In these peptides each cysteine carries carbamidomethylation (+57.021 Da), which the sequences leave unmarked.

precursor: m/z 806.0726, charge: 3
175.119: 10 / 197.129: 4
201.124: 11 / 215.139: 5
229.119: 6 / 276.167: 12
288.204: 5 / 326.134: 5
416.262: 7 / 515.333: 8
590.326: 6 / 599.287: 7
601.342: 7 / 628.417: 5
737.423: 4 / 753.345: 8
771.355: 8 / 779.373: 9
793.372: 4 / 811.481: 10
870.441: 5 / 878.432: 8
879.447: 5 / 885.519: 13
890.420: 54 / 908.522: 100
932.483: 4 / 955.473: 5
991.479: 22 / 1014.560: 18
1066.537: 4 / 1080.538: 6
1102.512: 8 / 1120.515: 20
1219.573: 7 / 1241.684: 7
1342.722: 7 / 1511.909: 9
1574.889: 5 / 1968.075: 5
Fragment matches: 175.119: y1 +R | 276.167: y2 +T | 793.372: y7 | 890.420: y8 +P | 991.479: y9 +T | 1120.515: y10 +E | 1219.573: y11 +V | 229.119: b2 +EV | 771.355: b7 | 1102.512: y10-H2O | 326.134: b3-H2O | 753.345: b7-H2O | 1066.537: b10-H2O | 201.124: a2
Proposed peptide: EVDAEQVVLTLVETPSSDLDTR
ID confidence: 0.90
Mods: none | Molecular formula: C102H170N26O41 | Calculated monoisotopic mass: 2415.2017 Da | Error: -2.4 ppm | Bond coverage: 9 of 21 | Protein match: Niban apoptosis regulator 2a (niban2a, A1L1T1) | Precursor neutral mass: 2415.196 Da | Residues whose order the peaks leave open: E1-V2, D3-V7, V8-L11, S16-D20

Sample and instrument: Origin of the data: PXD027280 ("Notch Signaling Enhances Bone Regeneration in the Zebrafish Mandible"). The sample was prepared from Danio rerio. Sample conditions: material: regenerating mandible tissue. Protein digestion was performed with trypsin. The measurements were made on Q Exactive HF. Where isotope peaks gave a fragment's charge, it was converted to its singly charged m/z.